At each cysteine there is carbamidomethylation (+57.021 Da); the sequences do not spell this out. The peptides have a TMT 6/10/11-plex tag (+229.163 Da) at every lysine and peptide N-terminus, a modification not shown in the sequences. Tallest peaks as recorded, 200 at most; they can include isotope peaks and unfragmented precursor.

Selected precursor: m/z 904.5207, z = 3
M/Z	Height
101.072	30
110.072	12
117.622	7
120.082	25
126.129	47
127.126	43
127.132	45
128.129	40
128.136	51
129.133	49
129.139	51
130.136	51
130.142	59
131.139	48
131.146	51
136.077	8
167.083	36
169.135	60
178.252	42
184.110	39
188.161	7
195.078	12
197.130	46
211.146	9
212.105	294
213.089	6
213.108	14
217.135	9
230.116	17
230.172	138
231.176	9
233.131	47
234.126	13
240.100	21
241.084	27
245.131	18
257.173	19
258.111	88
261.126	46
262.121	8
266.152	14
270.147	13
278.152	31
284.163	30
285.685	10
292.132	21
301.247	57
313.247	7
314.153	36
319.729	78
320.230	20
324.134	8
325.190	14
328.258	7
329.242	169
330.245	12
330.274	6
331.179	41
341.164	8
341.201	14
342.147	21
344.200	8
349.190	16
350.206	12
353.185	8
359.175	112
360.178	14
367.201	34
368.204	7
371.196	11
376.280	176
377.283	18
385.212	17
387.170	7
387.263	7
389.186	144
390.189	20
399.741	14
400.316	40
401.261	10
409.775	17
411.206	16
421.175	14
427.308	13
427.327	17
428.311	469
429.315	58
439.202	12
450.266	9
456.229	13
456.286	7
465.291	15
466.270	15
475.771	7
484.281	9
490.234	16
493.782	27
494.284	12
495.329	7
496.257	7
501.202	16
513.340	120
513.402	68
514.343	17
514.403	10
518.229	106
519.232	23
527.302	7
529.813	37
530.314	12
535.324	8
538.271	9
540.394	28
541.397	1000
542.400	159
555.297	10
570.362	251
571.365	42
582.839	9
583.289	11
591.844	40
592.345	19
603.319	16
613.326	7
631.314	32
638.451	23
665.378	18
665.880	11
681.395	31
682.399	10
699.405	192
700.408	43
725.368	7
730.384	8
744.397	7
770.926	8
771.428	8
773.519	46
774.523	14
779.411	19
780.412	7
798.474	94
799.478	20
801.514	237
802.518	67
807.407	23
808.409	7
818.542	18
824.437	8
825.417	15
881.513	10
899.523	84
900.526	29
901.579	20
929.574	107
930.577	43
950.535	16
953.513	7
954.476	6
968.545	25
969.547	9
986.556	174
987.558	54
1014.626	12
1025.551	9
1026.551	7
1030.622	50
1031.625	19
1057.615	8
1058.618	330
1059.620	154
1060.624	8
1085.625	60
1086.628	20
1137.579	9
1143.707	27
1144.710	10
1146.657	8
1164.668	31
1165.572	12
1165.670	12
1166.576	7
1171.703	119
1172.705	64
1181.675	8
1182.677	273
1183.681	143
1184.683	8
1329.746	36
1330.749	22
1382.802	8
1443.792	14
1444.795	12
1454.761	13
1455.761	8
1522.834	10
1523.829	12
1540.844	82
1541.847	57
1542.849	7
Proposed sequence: VVIPYQEIPNFPVSTVEGHK, probability 99%
Calculated monoisotopic mass: 2710.5100 Da | Share of listed intensity explained: 89% | Bond coverage: 19 of 19 | Protein: Purine nucleoside phosphorylase (Dhaf_3448, B8FPN4) | Position in protein: 47-66 | Neutral mass: 2710.540 Da | Residues the ladder does not order: none
Fragment ions:
  101.072 imm(Q)
  110.072 imm(H)
  120.082 imm(F)
  126.129 reporter
  127.126 reporter
  127.132 reporter
  128.129 reporter
  128.136 reporter
  129.133 reporter
  129.139 reporter
  130.136 reporter
  130.142 reporter
  131.139 reporter
  131.146 reporter
  136.077 imm(Y)
  169.135 internal-PV-CO
  184.110 internal-PN-CO
  197.130 internal-PV
  211.146 internal-IP
  212.105 internal-PN
  213.108 internal-PN iso1
  217.135 internal-FP-CO
  230.116 internal-QE-CO
  230.172 whole tag
  231.176 whole tag iso1
  233.131 internal-PY-CO
  234.126 internal-NF-CO
  240.100 internal-QE-H2O
  245.131 internal-FP
  257.173 y2^2
  258.111 internal-QE
  261.126 internal-PY
  262.121 internal-NF
  266.152 internal-PVS-H2O
  284.163 internal-PVS
  285.685 y3^2
  292.132 internal-YQ
  301.247 a1
  324.134 internal-EGH
  325.190 internal-IPN
  329.242 b1
  330.245 b1 iso1
  341.201 y4-H2O^2
  344.200 internal-FPV
  350.206 y4^2
  353.185 internal-QEI-H2O
  359.175 internal-PNF
  360.178 internal-PNF iso1
  371.196 internal-QEI
  376.280 y1
  377.283 y1 iso1
  385.212 internal-PVST
  389.186 internal-PYQ
  390.189 internal-PYQ iso1
  399.741 y5^2
  400.316 a2
  421.175 internal-YQE
  428.311 b2
  429.315 b2 iso1
  450.266 y6^2
  456.229 internal-PNFP
  484.281 internal-PVSTV
  493.782 y7^2
  494.284 y7^2 iso1
  495.329 y2-H2O
  513.340 y2
  513.402 a3
  514.343 y2 iso1
  514.403 a3 iso1
  518.229 internal-PYQE
  519.232 internal-PYQE iso1
  541.397 b3
  542.400 b3 iso1
  555.297 internal-PNFPV
  570.362 y3
  571.365 y3 iso1
  582.839 y9-H2O^2
  591.844 y9^2
  592.345 y9^2 iso1
  613.326 internal-PVSTVE
  631.314 internal-PYQEI
  638.451 b4
  665.378 y10^2
  665.880 y10^2 iso1
  681.395 y4-H2O
  682.399 y4-H2O iso1
  699.405 y4
  700.408 y4 iso1
  770.926 y12^2
  771.428 y12^2 iso1
  773.519 a5
  774.523 a5 iso1
  798.474 y5
  799.478 y5 iso1
  801.514 b5
  802.518 b5 iso1
  881.513 y6-H2O
  899.523 y6
  900.526 y6 iso1
  901.579 a6
  929.574 b6
  930.577 b6 iso1
  968.545 y7-H2O
  969.547 y7-H2O iso1
  986.556 y7
  987.558 y7 iso1
  1030.622 a7
  1031.625 a7 iso1
  1058.618 b7
  1059.620 b7 iso1
  1060.624 b7 iso2
  1085.625 y8
  1086.628 y8 iso1
  1143.707 a8
  1144.710 a8 iso1
  1164.668 y9-H2O
  1165.670 y9-H2O iso1
  1171.703 b8
  1172.705 b8 iso1
  1182.677 y9
  1183.681 y9 iso1
  1184.683 y9 iso2
  1329.746 y10
  1330.749 y10 iso1
  1382.802 b10
  1443.792 y11
  1444.795 y11 iso1
  1522.834 y12-H2O
  1523.829 y12-NH3
  1540.844 y12
  1541.847 y12 iso1
  1542.849 y12 iso2

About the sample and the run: The origin of the sample is Desulfitobacterium hafniense DCB-2. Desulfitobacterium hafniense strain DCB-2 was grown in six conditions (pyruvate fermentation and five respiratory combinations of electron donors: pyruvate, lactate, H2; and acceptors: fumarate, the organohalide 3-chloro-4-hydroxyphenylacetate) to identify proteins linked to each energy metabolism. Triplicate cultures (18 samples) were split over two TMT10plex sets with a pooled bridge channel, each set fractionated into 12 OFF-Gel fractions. Experimental condition: strain: DCB-2; material: cells; extract: OFF-Gel peptide fraction; fraction: 05. Digestion of the proteins employed trypsin. Instrument = Orbitrap Fusion Lumos; fragmentation = HCD.